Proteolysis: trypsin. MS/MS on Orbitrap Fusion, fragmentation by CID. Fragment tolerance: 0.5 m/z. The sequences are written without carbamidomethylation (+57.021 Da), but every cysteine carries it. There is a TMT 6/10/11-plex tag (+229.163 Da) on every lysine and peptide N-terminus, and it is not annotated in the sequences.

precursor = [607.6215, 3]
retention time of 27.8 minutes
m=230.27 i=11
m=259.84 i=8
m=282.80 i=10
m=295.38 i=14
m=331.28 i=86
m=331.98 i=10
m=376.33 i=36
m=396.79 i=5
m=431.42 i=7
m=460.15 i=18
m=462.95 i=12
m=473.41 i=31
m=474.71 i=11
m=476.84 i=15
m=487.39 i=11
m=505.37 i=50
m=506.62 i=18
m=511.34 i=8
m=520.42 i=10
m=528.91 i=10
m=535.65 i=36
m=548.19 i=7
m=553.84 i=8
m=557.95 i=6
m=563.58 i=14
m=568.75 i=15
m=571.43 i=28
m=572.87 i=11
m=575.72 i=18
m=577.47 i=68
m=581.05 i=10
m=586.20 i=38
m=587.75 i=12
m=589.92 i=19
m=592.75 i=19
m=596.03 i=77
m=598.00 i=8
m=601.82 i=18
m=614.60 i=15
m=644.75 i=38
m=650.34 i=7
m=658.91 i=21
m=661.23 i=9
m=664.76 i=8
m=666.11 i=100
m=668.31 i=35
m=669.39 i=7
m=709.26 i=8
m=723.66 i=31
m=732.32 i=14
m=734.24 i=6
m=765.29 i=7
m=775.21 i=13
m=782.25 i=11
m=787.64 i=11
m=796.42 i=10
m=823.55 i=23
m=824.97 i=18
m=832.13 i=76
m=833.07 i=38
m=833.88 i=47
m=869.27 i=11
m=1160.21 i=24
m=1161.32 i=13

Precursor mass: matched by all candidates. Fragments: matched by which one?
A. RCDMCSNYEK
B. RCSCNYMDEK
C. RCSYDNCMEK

Answer: A

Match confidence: 0.99
Assigned peaks: 331.28 (b3²⁺); 376.33 (y1); 396.79 (b4²⁺); 476.84 (b5²⁺); 487.39 (y2-H2O); 505.37 (y2); 511.34 (b6-H2O²⁺); 520.42 (b6²⁺); 577.47 (b7²⁺); 581.05 (y7²⁺); 601.82 (parent-H2O³⁺); 658.91 (b8²⁺); 661.23 (b3); 668.31 (y3); 669.39 (y3 M+1); 709.26 (y9-H2O²⁺); 723.66 (b9²⁺); 765.29 (y4-NH3); 782.25 (y4); 869.27 (y5)